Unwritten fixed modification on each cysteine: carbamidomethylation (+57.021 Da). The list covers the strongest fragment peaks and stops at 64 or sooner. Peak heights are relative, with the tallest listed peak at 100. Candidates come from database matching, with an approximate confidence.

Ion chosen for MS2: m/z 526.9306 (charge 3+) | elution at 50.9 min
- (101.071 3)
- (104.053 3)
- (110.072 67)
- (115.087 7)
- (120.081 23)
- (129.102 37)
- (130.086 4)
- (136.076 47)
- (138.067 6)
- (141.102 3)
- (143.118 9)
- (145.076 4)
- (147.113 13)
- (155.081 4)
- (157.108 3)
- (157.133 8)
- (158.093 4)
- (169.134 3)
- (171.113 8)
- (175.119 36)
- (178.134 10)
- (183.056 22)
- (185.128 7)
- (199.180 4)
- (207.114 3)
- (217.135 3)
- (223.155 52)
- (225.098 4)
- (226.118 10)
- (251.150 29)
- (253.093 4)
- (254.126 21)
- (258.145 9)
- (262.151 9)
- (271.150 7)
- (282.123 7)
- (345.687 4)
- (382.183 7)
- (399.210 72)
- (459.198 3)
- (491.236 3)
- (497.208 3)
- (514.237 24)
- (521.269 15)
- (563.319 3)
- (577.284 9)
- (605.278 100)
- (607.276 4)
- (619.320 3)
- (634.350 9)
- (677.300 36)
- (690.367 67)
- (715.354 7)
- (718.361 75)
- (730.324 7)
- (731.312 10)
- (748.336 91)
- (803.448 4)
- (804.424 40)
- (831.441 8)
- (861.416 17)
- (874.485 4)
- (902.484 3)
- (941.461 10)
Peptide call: NRYGNIIAYDHSR
Chance of being right: 99%
Modifications: none | Precursor error: +0.1 ppm | Matched intensity: 67% | Order not shown by the fragments: N1-R2, Y3-G4
Identified fragments: 175.119 is y1, 262.151 is y2, 399.210 is y3, 514.237 is y4, 677.300 is y5, 748.336 is y6, 861.416 is y7, 271.150 is b2, 491.236 is b4, 605.278 is b5, 718.361 is b6, 831.441 is b7, 902.484 is b8, 157.108 is y1-H2O, 158.093 is y1-NH3, 382.183 is y3-NH3, 497.208 is y4-NH3, 730.324 is y6-H2O, 731.312 is y6-NH3, 254.126 is b2-NH3, 577.284 is a5, 690.367 is a6, 803.448 is a7, 874.485 is a8, 157.133 is int IA-CO, 185.128 is int IA, 225.098 is int HS, 253.093 is int DH, 110.072 is immonium H, 136.076 is immonium Y

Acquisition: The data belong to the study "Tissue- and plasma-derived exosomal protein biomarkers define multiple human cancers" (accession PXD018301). Species in the dataset: Homo sapiens and Mus musculus. Recorded for this sample: strain: Pan02 (pancreatic cancer cell line); material: exosomes from cell culture supernatant; extract: sequential ultracentrifugation, tryptic digest. Proteolytic enzyme: trypsin. Fragmentation was done with HCD.